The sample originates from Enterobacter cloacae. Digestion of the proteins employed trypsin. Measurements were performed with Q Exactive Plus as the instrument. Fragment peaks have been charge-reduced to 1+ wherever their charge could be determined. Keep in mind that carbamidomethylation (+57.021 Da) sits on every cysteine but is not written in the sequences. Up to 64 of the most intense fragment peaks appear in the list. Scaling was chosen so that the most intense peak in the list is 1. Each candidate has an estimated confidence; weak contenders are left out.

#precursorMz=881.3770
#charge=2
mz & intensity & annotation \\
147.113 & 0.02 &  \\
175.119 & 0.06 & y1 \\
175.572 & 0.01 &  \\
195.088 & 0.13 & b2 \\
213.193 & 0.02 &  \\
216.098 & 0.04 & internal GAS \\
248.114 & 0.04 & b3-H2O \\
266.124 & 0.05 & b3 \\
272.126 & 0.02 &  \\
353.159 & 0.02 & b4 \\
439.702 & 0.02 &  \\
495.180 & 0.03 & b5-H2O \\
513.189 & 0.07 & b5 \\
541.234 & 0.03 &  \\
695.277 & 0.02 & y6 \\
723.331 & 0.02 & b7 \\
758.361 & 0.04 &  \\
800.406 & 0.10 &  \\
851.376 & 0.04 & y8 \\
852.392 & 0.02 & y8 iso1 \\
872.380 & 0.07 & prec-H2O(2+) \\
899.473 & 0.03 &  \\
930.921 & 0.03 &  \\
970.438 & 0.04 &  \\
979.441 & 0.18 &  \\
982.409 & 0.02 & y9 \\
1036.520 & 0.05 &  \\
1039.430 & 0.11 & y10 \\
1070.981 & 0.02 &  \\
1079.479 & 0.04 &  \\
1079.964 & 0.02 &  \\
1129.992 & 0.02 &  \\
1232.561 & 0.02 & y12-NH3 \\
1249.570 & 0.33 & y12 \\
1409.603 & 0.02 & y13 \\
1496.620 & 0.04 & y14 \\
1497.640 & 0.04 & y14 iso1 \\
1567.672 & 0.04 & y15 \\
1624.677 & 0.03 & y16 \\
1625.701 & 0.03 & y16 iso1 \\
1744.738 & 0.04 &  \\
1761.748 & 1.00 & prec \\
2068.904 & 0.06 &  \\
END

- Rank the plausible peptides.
  - HGASCPIGMGVSCSADR [very high, 99%]